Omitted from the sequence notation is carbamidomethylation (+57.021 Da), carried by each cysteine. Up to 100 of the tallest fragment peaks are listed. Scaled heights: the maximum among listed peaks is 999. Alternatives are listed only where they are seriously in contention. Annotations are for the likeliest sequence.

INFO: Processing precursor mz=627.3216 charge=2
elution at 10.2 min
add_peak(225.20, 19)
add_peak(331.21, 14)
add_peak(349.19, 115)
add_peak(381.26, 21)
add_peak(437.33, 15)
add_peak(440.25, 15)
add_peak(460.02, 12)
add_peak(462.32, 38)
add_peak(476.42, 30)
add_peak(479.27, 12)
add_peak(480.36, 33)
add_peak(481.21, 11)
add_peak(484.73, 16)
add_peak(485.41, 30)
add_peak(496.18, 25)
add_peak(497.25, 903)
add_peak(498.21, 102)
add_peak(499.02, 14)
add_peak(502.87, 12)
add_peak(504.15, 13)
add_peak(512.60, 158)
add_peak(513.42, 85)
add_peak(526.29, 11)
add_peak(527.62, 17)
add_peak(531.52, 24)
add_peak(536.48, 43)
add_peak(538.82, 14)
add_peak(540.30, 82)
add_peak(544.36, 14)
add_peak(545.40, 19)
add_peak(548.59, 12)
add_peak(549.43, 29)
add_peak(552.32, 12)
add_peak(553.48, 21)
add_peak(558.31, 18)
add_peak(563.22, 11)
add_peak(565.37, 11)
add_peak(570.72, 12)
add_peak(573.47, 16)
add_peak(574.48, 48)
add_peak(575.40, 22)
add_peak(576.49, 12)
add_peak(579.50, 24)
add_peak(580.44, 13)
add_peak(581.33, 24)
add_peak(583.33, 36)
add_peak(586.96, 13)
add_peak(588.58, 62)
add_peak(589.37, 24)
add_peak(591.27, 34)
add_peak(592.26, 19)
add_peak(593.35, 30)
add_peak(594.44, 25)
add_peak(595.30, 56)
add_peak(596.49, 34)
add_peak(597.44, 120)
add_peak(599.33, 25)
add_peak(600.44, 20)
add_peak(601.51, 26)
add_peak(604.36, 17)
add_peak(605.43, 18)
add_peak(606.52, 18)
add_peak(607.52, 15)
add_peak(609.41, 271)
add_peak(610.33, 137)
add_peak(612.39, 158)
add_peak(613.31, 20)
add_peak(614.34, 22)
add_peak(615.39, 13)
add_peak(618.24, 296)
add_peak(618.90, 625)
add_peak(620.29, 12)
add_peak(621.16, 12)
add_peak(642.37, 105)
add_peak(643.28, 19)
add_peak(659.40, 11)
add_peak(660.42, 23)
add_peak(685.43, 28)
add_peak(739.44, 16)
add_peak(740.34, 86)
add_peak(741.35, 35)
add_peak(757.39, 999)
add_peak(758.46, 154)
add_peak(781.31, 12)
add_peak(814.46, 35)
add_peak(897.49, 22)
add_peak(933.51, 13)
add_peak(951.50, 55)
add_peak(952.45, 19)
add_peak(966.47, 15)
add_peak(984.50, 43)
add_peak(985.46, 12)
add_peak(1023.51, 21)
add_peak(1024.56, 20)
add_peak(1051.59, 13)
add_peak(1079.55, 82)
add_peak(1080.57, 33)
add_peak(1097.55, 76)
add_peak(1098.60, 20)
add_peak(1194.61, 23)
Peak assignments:
497.25	y4
612.39	y5 +D
897.49	y8 +GVE
984.50	y9 +S
1097.55	y10 +L
549.43	y10++
642.37	b6
757.39	b7 +D
814.46	b8 +G
951.50	b9 +H
1079.55	b10 +Q
595.30	y5-NH3
740.34	b7-NH3
485.41	a5
614.34	a6
540.30	b10++ or y10-H2O++
618.24	p-H2O++
498.21	y4 M+1
613.31	y5 M+1
643.28	b6 M+1
758.46	b7 M+1
952.45	b9 M+1
985.46	y9 M+1
1098.60	y10 M+1
Plausible peptides: {"RLSGVEDGHQR": "very high"}
Molecular formula: C50H84N20O18
Precursor mass error: +1.1 ppm
Share of listed intensity explained: 54%
Bond coverage: 8 of 10
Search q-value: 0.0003
From protein: Collagen alpha-1(XV) chain (COL15A1, P39059)
Position in protein: 123-133
Specificity: one end was not made by the enzyme

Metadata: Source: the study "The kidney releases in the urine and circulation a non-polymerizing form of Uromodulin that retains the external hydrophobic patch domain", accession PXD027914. The sample derives from Homo sapiens. Peptides were produced with chymotrypsin as the protease. Fragmented using CID. Fragments were measured at unit resolution, so match them within 0.5 m/z.